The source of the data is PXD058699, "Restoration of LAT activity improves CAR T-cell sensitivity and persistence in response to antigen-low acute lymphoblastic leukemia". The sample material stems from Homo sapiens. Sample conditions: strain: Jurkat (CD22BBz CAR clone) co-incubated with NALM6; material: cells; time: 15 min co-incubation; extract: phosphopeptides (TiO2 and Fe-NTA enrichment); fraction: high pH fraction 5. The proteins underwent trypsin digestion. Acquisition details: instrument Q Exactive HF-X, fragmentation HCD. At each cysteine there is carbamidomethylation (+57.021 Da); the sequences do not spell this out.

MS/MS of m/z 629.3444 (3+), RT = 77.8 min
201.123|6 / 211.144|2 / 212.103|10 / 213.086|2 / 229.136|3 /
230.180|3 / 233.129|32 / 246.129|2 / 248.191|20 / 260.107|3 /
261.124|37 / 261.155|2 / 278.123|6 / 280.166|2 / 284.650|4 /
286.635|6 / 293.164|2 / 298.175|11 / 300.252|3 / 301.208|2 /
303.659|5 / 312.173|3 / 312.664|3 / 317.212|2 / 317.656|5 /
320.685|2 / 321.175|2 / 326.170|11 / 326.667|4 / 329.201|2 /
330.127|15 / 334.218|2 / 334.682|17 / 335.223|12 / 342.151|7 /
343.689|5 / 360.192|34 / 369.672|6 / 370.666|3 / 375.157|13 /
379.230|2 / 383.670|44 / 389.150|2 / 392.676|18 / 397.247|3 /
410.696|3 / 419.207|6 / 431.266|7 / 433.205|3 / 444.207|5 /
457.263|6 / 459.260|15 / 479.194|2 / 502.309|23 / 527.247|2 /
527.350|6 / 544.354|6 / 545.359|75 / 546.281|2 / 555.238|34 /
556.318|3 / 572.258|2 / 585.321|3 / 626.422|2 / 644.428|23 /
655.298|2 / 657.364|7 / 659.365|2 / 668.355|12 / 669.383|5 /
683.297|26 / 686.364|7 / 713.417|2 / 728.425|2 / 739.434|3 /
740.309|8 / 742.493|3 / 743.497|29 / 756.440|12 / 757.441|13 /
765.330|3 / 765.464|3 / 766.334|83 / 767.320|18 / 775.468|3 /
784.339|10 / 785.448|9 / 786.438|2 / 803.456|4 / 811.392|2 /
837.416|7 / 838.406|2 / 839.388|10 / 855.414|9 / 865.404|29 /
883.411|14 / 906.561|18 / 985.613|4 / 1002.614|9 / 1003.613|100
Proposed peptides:
#1 R(+6.02)S(+79.97)PQQTVPYVVPLSPK(+4.03), 99%
Precursor mass error: +0.3 ppm
Cleavages seen: 11 of 15
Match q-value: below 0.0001
Precursor neutral mass: 1885.011 Da
What each peak is:
ion	m/z
internal TV	201.123
internal PL	211.144
b4-H3PO4++	229.136
y2-H2O	230.180
internal PY-CO	233.129
y2	248.191
internal PY	261.124
b4++	278.123
internal TVP-H2O	280.166
b5-H3PO4++	293.164
internal TVP	298.175
y3-H2O	317.212
b3-H3PO4	329.201
b2	330.127
y3	335.223
b5++	342.151
b6-H3PO4++	343.689
internal VPY	360.192
b6-H2O++	383.670
b6++	392.676
internal VPLS	397.247
b7-H2O++	433.205
b4-H3PO4	457.263
internal VPYV	459.260
y9++	502.309
a4	527.247
y5-H2O	527.350
y5	545.359
b4	555.238
b5-H3PO4	585.321
y6-H2O	626.422
y6	644.428
a5	655.298
b5	683.297
b6-H3PO4	686.364
y7	743.497
b6-H2O	766.334
b6-NH3	767.320
b6	784.339
a7	855.414
b7-H2O	865.404
b7	883.411
y8	906.561
y9	1003.613